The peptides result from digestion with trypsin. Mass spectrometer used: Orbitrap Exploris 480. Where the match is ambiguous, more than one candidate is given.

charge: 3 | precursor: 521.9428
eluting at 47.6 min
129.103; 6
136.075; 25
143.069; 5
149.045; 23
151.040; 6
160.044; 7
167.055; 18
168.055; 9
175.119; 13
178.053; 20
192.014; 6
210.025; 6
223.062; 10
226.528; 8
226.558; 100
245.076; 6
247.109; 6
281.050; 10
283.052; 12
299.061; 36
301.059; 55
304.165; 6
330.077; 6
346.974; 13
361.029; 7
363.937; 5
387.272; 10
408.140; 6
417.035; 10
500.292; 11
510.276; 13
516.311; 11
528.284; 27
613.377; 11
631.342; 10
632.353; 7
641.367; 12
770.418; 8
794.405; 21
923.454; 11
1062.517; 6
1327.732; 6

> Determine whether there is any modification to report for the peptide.
No, none to report.

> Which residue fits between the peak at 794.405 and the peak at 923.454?
It works out to 129.049, which fits glutamate (E) (residue mass 129.043).

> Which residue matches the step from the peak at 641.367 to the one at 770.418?
The residue mass of glutamate (E) is 129.043, which matches the gap of 129.051.

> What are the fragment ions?
immonium Y = 136.075 | y1 = 175.119 | y3 = 387.272 | EYD internal = 408.140 | a6 = 500.292 | b6-H2O = 510.276 | y4 = 516.311 | b6 = 528.284 | a7 = 613.377 | y5 = 631.342 | b7 = 641.367 | b8 = 770.418 | y6 = 794.405 | y7 = 923.454

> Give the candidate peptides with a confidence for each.
1. RGVAGSIEYDEVIR (99%)

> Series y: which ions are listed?
y1, y3, y4, y5, y6 and y7.